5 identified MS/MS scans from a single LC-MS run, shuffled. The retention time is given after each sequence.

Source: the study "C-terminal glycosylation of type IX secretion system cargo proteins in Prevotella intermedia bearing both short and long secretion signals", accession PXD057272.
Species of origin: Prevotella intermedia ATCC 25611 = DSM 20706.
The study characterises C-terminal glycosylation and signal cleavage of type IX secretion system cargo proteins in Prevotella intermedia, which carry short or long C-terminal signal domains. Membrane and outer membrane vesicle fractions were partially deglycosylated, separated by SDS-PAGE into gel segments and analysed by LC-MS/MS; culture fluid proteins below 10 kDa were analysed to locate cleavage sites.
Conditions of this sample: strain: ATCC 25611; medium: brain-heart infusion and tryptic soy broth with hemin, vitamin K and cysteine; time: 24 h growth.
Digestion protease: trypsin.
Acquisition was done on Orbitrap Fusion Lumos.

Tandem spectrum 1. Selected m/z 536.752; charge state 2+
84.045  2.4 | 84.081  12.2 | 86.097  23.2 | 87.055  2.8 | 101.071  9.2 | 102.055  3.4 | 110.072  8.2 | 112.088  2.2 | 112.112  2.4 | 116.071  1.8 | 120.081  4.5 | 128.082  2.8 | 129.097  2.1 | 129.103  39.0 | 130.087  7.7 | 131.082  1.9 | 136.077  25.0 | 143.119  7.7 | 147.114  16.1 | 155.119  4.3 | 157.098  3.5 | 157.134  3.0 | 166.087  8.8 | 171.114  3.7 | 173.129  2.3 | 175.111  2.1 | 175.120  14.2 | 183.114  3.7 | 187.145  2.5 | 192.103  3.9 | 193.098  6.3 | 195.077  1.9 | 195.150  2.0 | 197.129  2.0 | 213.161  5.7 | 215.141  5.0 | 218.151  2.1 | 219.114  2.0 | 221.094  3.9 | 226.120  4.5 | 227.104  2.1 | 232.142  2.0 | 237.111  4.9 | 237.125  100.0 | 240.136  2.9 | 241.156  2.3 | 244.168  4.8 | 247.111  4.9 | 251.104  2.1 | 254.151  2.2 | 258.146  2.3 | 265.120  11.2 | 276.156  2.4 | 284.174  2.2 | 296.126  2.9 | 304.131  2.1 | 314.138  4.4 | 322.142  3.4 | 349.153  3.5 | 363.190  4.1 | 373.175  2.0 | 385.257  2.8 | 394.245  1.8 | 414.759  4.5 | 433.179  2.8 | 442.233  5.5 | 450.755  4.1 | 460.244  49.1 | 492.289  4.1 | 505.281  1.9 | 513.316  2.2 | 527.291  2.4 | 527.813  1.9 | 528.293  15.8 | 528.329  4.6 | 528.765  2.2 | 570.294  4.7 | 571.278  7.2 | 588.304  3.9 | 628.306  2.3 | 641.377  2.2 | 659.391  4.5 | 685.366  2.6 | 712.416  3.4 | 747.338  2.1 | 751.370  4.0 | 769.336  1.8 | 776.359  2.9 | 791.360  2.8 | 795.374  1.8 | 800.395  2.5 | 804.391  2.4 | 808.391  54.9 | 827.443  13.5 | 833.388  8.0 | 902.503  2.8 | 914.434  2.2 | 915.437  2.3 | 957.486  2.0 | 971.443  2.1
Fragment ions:
  84.045 imm. E-H2O
  84.081 imm. K-NH3
  101.071 imm. Q
  102.055 imm. E
  129.103 y1-H2O
  130.087 y1-NH3
  136.077 imm. Y
  147.114 y1
  193.098 internal YG-CO
  221.094 internal YG
  226.120 internal QP
  237.125 a2
  247.111 b2-H2O
  258.146 y2-H2O
  265.120 b2
  276.156 y2
  296.126 internal PSE-H2O
  304.131 b3-H2O
  314.138 internal PSE
  322.142 b3
  349.153 internal GYQ
  363.190 y3
  442.233 y4-H2O
  460.244 y4
  570.294 y5-H2O
  571.278 y5-NH3
  588.304 y5
  751.370 y6
  791.360 y7-NH3
  808.391 y7
Sequence: TYGYQPSEK
Posterior probability: 0.99
Elution time: 22.6 minutes

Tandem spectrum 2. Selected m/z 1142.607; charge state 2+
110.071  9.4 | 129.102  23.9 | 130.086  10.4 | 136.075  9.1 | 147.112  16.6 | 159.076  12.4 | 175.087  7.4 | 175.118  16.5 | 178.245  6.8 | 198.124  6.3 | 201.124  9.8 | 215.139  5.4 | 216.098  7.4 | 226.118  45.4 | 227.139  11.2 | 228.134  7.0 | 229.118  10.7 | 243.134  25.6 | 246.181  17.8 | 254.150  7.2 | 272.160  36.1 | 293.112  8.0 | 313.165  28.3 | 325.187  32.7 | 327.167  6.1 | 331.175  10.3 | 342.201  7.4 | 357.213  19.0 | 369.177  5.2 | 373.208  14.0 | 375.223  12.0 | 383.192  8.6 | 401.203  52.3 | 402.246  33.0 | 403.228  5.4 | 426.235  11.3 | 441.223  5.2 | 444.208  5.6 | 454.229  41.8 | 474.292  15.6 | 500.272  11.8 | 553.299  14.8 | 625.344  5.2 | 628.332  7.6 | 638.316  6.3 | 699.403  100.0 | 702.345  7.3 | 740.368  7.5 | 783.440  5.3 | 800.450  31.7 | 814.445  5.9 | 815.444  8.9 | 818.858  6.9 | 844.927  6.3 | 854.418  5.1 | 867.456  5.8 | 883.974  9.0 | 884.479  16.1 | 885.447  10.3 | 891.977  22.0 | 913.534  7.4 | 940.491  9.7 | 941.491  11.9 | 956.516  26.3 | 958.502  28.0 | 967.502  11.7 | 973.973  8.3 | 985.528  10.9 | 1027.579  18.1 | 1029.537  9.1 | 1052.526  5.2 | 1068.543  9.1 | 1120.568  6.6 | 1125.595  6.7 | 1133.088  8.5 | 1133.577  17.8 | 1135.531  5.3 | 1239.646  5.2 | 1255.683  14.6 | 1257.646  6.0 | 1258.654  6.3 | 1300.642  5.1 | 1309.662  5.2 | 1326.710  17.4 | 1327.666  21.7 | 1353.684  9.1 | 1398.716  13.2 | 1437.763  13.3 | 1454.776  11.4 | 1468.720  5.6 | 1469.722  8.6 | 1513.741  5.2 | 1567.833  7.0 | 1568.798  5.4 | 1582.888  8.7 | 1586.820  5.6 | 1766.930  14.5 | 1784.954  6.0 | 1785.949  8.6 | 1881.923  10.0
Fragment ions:
  129.102 y1-H2O
  130.086 y1-NH3
  147.112 y1
  159.076 b2
  198.124 internal PQ-CO
  201.124 internal EV-CO
  215.139 internal IT
  226.118 internal PQ
  228.134 internal NI
  229.118 internal EV
  243.134 internal LE
  246.181 y2
  254.150 b3-H2O
  272.160 b3
  325.187 internal PQV
  327.167 internal TPQ
  331.175 internal W[Oxidation]K
  342.201 internal LEV
  357.213 y3-H2O
  373.208 a4
  375.223 y3
  383.192 b4-H2O
  401.203 b4
  426.235 internal NITP
  444.208 internal DNIT
  454.229 internal PQVE
  474.292 y4
  500.272 b5
  553.299 internal PQVEV
  699.403 y6
  702.345 b6
  800.450 y7
  883.974 y15-H2O^2
  884.479 y15-H2O^2 13C
  913.534 y8
  940.491 b8-H2O
  958.502 b8
  1027.579 y9
  1029.537 b9
  1125.595 b10-NH3
  1239.646 b11-H2O
  1255.683 y11
  1257.646 b11
  1258.654 b11 13C
  1353.684 b12-H2O
  1437.763 y13-NH3
  1454.776 y13
  1568.798 b14-NH3
  1582.888 y14
  1766.930 y15-H2O
  1784.954 y15
  1785.949 y15 13C
Sequence: SALEVW[Oxidation]KQALDNITPQVEVK
Posterior probability: 0.90
Elution time: 41.8 minutes

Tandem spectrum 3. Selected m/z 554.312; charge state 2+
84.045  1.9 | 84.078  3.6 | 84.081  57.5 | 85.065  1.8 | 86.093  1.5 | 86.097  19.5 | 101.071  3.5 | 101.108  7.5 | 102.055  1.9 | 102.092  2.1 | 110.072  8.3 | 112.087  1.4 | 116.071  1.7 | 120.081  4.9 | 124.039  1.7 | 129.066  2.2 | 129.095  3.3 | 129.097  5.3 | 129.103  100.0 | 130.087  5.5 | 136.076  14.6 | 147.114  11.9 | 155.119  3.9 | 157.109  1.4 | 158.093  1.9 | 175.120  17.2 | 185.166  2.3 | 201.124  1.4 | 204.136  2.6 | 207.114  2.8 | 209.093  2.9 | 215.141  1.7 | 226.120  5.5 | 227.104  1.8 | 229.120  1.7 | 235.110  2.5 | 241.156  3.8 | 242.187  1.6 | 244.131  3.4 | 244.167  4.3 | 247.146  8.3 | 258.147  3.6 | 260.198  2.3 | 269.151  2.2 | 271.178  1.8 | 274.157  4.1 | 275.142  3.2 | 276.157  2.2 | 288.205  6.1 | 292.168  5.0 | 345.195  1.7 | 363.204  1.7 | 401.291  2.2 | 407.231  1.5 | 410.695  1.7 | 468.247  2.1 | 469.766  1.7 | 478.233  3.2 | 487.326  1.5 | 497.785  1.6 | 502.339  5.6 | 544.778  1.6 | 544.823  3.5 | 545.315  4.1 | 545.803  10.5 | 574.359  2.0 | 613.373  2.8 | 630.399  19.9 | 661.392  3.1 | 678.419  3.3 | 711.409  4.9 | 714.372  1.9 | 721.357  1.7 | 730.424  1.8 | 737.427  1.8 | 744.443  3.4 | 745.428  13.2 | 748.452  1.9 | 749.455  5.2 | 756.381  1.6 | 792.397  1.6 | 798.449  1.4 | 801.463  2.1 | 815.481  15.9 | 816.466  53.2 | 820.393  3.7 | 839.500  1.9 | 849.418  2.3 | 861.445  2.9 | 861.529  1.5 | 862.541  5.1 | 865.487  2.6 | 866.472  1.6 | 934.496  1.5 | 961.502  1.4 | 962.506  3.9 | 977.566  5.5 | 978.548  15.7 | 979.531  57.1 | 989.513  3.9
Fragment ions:
  84.045 imm. Q-NH3
  84.081 imm. K-NH3
  86.097 imm. L/I
  101.071 imm. Q
  101.108 a1
  112.087 imm. R-NH3
  136.076 imm. Y
  157.109 y1-H2O
  158.093 y1-NH3
  175.120 y1
  271.178 y2-NH3
  274.157 b2-H2O
  275.142 b2-NH3
  288.205 y2
  292.168 b2
  345.195 b3-H2O
  363.204 b3
  401.291 y3
  478.233 b4
  502.339 y4
  545.315 precursor-H2O^2
  545.803 precursor-NH3^2
  613.373 y5-NH3
  630.399 y5
  745.428 y6
  798.449 y7-H2O
  816.466 y7
  962.506 y8-NH3
  979.531 y8
Sequence: KYAN[Deamidated]QTLLR
Posterior probability: 0.99
Elution time: 25.4 minutes

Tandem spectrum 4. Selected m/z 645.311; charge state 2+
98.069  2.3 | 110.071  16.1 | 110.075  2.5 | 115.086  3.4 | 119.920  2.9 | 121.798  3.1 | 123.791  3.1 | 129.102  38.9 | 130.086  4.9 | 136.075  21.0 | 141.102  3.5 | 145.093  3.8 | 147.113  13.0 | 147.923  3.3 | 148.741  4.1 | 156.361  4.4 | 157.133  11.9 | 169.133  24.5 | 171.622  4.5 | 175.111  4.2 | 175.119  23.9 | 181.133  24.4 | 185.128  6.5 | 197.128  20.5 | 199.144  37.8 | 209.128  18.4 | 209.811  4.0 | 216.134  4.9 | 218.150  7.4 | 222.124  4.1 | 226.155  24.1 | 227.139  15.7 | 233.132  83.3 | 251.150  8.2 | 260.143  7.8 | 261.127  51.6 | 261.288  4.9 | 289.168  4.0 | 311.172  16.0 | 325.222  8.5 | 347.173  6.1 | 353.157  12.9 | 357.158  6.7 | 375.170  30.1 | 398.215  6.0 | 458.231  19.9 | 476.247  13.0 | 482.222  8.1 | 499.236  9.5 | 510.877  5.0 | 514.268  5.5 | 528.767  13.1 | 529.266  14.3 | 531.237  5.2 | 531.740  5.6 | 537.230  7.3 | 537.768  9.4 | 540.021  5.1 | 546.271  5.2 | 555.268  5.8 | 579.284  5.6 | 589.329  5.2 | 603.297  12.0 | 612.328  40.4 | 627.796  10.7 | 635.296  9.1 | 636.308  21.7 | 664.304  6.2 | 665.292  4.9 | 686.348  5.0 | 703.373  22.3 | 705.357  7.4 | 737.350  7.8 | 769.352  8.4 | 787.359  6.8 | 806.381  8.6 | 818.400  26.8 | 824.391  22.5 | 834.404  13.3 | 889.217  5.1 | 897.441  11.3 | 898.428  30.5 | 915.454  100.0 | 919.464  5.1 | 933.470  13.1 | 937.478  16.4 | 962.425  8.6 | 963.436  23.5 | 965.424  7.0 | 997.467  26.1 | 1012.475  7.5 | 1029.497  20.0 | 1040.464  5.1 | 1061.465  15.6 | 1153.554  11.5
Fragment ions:
  129.102 y1-H2O
  130.086 y1-NH3
  147.113 y1
  197.128 b2-CH4SO
  216.134 y2-H2O
  233.132 a2
  261.127 b2
  311.172 b3-CH4SO
  347.173 a3
  357.158 b3-H2O
  375.170 b3
  458.231 y8^2
  476.247 y4
  589.329 y5
  636.308 precursor-H2O^2
  686.348 y6-NH3
  703.373 y6
  818.400 y7
  897.441 y8-H2O
  898.428 y8-NH3
  915.454 y8
  1012.475 y9-NH3
  1029.497 y9
Sequence: M[Oxidation]INPN[Deamidated]NINQSK
Posterior probability: 0.95
Elution time: 22.2 minutes

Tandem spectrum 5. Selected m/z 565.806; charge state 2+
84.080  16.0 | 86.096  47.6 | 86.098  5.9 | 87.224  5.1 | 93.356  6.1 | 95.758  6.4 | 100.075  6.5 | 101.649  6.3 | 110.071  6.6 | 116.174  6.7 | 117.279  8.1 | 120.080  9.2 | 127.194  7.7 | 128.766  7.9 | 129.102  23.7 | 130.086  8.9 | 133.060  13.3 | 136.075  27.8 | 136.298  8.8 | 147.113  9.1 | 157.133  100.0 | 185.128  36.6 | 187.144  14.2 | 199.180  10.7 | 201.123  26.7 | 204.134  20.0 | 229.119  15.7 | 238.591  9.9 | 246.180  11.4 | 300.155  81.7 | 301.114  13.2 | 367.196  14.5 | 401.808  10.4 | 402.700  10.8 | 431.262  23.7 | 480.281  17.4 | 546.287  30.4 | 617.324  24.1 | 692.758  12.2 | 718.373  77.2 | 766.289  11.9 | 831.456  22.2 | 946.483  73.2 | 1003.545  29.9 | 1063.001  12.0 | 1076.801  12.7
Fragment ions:
  84.080 imm. K-NH3
  86.096 imm. L/I
  129.102 y1-H2O
  130.086 y1-NH3
  147.113 y1
  157.133 a2
  185.128 b2
  201.123 internal ID-CO
  229.119 internal ID
  246.180 y2
  300.155 b3
  301.114 internal N[Deamidated]GQ
  431.262 y4
  546.287 y5
  617.324 y6
  718.373 y7
  831.456 y8
  946.483 y9
Sequence: AIDITAN[Deamidated]GQVK
Posterior probability: 0.99
Elution time: 29.7 minutes